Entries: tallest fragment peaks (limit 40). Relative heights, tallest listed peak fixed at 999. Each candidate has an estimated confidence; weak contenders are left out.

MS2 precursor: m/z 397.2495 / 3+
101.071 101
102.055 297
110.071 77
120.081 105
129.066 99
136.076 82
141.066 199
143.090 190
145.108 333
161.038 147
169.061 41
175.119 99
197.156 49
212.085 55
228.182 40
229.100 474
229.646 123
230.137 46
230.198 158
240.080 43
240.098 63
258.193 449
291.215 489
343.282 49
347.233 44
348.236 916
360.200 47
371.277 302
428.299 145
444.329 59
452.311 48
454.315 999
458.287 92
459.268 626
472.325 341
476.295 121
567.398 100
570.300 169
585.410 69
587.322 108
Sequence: (itraq4)-LITLEQGK(itraq4)
ID confidence: very high
Mods: an iTRAQ 4-plex tag on the N-terminus and an iTRAQ 4-plex tag on K8 | Formula: C48[13C]6H96N12[15N]2O15 | Calculated monoisotopic mass: 1188.7322 Da | Precursor mass error: -4.6 ppm | Intensity explained: 71% | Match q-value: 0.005 | Source protein: Methylmalonate-semialdehyde/malonate-semialdehyde dehydrogenase [acylating], mitochondrial (Aldh6a1, Q9EQ20) | Location: 122-129 | Species: Mus musculus | Observed mass: 1188.727 Da | Order taken from the database: none
Annotation: y1 at 291.22; y2 at 348.24; y3 at 476.30; b1 at 258.19; b2 at 371.28; b3 at 472.33; b4 at 585.41; y3-H2O at 458.29; y3-NH3 at 459.27; y3-NH3++ at 230.14; y4-H2O at 587.32; b3-H2O at 454.32; b4-H2O at 567.40; a1 at 230.20; a2 at 343.28; a3 at 444.33; Imm-Q at 101.07; Imm-E at 102.06; cleaved tag at 145.11

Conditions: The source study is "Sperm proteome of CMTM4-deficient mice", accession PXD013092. The material is from Mus musculus. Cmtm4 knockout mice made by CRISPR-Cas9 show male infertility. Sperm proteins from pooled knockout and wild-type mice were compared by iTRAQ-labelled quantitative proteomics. The sample: material: sperm; itraq mix: Cmtm4 knockout and wild type. Peptides were generated by digestion with trypsin. Data acquired on Q Exactive.